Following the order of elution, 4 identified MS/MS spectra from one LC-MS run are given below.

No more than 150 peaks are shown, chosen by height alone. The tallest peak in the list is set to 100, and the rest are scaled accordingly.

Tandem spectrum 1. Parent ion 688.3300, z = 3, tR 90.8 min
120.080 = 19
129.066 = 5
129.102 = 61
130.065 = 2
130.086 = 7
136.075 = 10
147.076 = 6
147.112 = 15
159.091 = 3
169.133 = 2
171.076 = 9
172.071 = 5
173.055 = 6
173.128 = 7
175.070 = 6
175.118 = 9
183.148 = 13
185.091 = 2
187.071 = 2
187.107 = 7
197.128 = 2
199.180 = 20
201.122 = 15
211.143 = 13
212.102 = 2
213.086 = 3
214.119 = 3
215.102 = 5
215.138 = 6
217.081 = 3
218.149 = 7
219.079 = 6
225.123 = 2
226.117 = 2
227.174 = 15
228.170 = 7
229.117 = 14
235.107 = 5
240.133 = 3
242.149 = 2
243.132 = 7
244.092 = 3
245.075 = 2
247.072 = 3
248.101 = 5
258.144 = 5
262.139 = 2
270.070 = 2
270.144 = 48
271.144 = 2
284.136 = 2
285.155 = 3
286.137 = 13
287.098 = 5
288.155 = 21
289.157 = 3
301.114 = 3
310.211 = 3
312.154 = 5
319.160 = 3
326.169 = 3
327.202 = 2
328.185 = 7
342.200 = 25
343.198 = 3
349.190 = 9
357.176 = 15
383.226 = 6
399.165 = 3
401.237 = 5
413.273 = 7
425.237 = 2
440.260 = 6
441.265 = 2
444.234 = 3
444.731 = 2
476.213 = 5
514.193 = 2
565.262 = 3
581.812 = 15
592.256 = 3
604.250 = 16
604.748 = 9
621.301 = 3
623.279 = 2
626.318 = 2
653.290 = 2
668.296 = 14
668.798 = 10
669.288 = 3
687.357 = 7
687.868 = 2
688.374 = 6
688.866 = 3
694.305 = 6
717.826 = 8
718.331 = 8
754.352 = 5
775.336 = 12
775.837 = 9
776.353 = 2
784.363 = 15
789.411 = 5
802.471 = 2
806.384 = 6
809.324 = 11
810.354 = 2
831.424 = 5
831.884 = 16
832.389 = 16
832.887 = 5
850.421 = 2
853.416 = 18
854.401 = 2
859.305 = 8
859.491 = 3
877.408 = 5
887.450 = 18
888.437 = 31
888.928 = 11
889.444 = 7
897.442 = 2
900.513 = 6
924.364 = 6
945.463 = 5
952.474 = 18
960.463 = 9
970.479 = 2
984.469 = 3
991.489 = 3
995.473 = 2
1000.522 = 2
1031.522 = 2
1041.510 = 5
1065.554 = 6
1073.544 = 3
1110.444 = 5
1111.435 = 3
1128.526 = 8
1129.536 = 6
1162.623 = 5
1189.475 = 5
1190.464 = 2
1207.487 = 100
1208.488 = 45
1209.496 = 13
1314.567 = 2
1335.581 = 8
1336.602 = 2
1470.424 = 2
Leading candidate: SSILLDVKPWDDETDMAK (0.90)
Error: -12.0 ppm
Assignments:
147.11	y1 +K
218.15	y2 +A
349.19	y3 +M
565.26	y5 +TD
694.31	y6 +E
809.32	y7 +D
924.36	y8 +D
1110.44	y9 +W
1207.49	y10 +P
604.25	y10(2+)
1335.58	y11 +K
668.30	y11(2+)
717.83	y12(2+) +V
775.34	y13(2+) +D
831.88	y14(2+) +L
888.44	y15(2+) +L
175.07	b2 +SS
288.16	b3 +I
401.24	b4 +L
129.10	y1-H2O
130.09	y1-NH3
201.12	y2-NH3
1189.48	y10-H2O
270.14	b3-H2O
383.23	b4-H2O
147.08	a2
187.11	int DV-CO
199.18	int IL-CO
215.10	int DV
217.08	int TD
219.08	int DM-CO
227.17	int IL
228.17	int VK
229.12	int LD
245.08	int DE
247.07	int DM
284.14	int PW
328.19	int LDV
342.20	int LLD
343.20	int DVK
399.17	int PWD
514.19	int PWDD
159.09	immonium W
271.14	b3-H2O isotope
289.16	b3 isotope
604.75	y10(2+) isotope
668.80	y11(2+) isotope
718.33	y12(2+) isotope
775.84	y13(2+) isotope
832.39	y14(2+) isotope
832.89	y14(2+) 2nd isotope
1208.49	y10 isotope
1209.50	y10 2nd isotope

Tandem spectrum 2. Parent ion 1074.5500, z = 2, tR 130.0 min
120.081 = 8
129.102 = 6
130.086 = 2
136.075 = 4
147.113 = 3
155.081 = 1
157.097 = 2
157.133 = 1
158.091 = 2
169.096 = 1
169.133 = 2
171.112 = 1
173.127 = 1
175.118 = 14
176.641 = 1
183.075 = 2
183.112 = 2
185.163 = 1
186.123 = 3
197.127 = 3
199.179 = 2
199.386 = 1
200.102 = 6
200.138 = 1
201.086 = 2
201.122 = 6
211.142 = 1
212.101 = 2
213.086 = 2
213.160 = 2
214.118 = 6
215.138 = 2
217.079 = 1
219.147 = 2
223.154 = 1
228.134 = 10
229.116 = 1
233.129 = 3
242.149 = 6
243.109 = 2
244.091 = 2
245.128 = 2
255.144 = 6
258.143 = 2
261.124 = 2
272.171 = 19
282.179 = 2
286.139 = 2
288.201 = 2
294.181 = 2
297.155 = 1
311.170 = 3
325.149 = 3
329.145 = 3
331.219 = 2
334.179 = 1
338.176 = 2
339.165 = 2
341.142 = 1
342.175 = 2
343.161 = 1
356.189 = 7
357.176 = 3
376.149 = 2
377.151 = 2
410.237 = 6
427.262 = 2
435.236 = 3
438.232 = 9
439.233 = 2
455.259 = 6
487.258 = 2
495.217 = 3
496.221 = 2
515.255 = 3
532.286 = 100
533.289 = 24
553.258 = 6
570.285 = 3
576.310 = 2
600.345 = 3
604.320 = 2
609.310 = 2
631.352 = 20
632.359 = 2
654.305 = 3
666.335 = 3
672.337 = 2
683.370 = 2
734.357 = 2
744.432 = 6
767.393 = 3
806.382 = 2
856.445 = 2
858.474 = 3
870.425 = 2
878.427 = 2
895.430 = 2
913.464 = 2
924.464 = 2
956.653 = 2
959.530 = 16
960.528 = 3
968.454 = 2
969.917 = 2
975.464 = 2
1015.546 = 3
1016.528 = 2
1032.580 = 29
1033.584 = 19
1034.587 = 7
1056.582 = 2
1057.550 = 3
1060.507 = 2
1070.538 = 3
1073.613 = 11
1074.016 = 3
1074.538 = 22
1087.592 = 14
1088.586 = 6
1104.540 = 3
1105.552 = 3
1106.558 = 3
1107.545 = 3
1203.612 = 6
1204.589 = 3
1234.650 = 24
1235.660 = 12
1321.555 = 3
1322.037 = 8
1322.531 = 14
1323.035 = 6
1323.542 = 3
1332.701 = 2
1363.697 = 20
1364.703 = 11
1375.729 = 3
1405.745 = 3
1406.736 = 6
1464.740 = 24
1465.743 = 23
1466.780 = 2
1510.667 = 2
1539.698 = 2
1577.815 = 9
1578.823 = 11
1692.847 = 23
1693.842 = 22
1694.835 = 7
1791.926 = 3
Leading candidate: GALNVDLTEFQTNLVPYPR selected as M+1 (0.90)
Assignments:
175.12	y1 +R
272.17	y2 +P
435.24	y3 +Y
532.29	y4 +P
631.35	y5 +V
744.43	y6 +L
858.47	y7 +N
959.53	y8 +T
1087.59	y9 +Q
1234.65	y10 +F
1363.70	y11 +E
1464.74	y12 +T
1577.82	y13 +L
1692.85	y14 +D
1791.93	y15 +V
242.15	b3 +GAL
356.19	b4 +N
455.26	b5 +V
570.29	b6 +D
683.37	b7 +L
913.46	b9 +TE
158.09	y1-NH3
255.14	y2-NH3
515.26	y4-NH3
609.31	y10-NH3(2+)
338.18	b4-H2O
339.17	b4-NH3
438.23	b5-NH3
553.26	b6-NH3
666.34	b7-NH3
767.39	b8-NH3
427.26	a5
169.13	int VP-CO
185.16	int LV-CO
186.12	int NV-CO
197.13	int VP
200.14	int LN-CO
201.12	int DL-CO
213.16	int LV
214.12	int NV
215.14	int LT
228.13	int LN
229.12	int DL
233.13	int PY-CO
261.12	int PY
329.15	int NVD
120.08	immonium F
136.08	immonium Y
439.23	b5-NH3 isotope
533.29	y4 isotope
632.36	y5 isotope
960.53	y8 isotope
1088.59	y9 isotope
1235.66	y10 isotope
1364.70	y11 isotope
1465.74	y12 isotope
1578.82	y13 isotope
1693.84	y14 isotope
1694.84	y14 2nd isotope

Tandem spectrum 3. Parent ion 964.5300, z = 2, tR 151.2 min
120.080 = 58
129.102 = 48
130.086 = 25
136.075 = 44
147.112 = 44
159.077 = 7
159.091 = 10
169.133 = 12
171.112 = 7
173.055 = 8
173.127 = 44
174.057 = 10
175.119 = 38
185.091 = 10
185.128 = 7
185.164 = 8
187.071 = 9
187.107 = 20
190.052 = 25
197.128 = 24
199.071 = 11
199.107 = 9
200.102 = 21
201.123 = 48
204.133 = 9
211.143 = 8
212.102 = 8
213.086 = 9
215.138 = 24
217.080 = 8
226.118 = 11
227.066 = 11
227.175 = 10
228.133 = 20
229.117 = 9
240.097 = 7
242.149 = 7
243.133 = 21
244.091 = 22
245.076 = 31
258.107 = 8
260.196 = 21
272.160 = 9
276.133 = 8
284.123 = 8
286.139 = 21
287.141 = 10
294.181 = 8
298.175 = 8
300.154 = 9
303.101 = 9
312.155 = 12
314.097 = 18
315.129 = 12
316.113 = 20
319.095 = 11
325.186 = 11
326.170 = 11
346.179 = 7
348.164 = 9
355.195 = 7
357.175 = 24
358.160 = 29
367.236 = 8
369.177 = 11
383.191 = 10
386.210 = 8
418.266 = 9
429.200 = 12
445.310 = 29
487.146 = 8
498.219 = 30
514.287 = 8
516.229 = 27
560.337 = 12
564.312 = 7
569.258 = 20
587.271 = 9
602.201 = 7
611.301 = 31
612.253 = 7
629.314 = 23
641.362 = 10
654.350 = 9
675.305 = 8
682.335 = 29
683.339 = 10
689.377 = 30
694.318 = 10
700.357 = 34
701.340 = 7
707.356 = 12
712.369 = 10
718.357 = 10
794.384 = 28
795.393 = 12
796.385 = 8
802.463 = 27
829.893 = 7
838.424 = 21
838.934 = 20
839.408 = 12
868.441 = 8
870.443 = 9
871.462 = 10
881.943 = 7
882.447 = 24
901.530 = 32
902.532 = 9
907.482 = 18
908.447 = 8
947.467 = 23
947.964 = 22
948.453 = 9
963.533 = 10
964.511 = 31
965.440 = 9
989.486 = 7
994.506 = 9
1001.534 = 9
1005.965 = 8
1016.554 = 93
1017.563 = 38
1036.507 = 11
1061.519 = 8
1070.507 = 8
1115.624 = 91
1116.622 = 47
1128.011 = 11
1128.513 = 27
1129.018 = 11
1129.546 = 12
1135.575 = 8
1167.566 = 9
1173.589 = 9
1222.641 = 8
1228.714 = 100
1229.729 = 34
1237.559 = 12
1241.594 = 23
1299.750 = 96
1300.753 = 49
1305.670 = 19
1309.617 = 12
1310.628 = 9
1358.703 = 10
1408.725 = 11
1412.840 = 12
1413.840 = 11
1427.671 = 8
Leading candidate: SLADELALVDVLEDKLKG (0.99)
Error: -3.1 ppm
Assignments:
204.13	y2 +KG
445.31	y4 +KL
560.34	y5 +D
689.38	y6 +E
802.46	y7 +L
901.53	y8 +V
1016.55	y9 +D
1115.62	y10 +V
1228.71	y11 +L
1299.75	y12 +A
1412.84	y13 +L
201.12	b2 +SL
272.16	b3 +A
516.23	b5 +DE
629.31	b6 +L
700.36	b7 +A
187.11	y2-NH3
641.36	y12-H2O(2+)
369.18	b4-H2O
498.22	b5-H2O
611.30	b6-H2O
682.34	b7-H2O
173.13	a2
159.08	int AD-CO
185.13	int LA
187.07	int AD
215.14	int EL-CO
217.08	int DE-CO
227.07	int DE-H2O
243.13	int EL
245.08	int DE
300.15	int LAD
316.11	int ADE
358.16	int DEL
683.34	b7-H2O isotope
902.53	y8 isotope
1017.56	y9 isotope
1116.62	y10 isotope
1300.75	y12 isotope
1413.84	y13 isotope

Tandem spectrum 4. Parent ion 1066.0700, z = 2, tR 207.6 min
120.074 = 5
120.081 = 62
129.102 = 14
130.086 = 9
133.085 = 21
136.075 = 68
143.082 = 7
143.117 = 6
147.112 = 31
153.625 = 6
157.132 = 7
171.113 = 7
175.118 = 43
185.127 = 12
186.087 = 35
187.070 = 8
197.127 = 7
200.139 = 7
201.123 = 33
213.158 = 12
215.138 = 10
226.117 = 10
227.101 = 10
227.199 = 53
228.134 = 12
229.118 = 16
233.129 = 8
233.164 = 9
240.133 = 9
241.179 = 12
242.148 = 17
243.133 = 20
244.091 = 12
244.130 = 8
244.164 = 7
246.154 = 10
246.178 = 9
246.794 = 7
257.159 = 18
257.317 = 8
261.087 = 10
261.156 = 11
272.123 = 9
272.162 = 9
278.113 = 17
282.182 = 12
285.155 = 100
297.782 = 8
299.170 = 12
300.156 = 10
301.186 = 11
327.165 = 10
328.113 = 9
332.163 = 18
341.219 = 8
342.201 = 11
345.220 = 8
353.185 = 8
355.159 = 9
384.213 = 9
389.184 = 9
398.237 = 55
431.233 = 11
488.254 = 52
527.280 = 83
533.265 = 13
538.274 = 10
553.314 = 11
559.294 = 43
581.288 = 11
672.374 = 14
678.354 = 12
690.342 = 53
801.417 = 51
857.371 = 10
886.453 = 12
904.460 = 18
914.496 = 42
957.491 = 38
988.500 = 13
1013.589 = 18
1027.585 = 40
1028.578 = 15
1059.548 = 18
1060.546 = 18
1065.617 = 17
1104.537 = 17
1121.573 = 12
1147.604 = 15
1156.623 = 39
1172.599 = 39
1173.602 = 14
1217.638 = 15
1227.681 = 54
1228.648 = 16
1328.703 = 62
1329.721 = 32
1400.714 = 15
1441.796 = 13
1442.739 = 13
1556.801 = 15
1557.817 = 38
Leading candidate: [Carbamyl]-AAVLEYLTAEILELAGNAAR (0.99)
Error: -3.1 ppm
Assignments:
175.12	y1 +R
246.15	y2 +A
431.23	y4 +NA
488.25	y5 +G
559.29	y6 +A
672.37	y7 +L
801.42	y8 +E
914.50	y9 +L
1027.59	y10 +I
1156.62	y11 +E
1328.70	y13 +TA
1441.80	y14 +L
186.09	b2 +[Carbamyl]-AA
285.16	b3 +V
398.24	b4 +L
527.28	b5 +E
690.34	b6 +Y
904.46	b8 +LT
1104.54	b10 +AE
1217.64	b11 +I
886.45	b8-H2O
957.49	b9-H2O
257.16	a3
143.08	int AA
143.12	int AV-CO
157.13	int LA-CO
171.11	int AV
185.13	int LA
197.13	int LT-H2O
213.16	int VL
215.14	int LT
242.15	int LAG
243.13	int LE
342.20	int VLE
136.08	immonium Y

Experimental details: The sample was sourced from Homo sapiens. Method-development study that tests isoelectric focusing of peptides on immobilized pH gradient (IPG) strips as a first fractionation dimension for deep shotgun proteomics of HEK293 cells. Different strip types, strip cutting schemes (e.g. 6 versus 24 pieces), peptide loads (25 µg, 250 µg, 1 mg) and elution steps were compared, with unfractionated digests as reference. Experimental condition: run type: fraction series; strain: HEK293; material: cells; dose: 1 mg peptide; fraction: 01. Peptide fragmentation: HCD.